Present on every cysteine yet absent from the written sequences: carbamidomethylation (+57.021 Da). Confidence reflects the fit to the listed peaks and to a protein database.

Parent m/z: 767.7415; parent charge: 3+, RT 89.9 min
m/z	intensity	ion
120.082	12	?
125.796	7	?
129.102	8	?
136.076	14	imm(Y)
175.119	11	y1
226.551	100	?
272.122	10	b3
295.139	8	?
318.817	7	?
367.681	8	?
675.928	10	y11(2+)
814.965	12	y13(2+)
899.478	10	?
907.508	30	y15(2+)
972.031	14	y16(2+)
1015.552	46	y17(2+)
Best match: DGVSEGQYDLVLREELPLIR (90%)
Modified residues: none; Elemental formula: C101H165N27O34; Share of listed intensity explained: 48%; Precursor neutral mass: 2300.203 Da; Stretches of unproven order: D1-V3, G6-Q7, Y8-D9, L10-I19

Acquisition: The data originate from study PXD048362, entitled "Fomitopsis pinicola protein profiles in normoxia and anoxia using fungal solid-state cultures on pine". Taxon: Fomitopsis pinicola. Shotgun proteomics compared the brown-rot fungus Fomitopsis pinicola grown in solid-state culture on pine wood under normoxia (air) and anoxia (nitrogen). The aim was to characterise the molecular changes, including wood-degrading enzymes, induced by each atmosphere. The protein sample was treated with trypsin for digestion. Acquired on Orbitrap Exploris 480.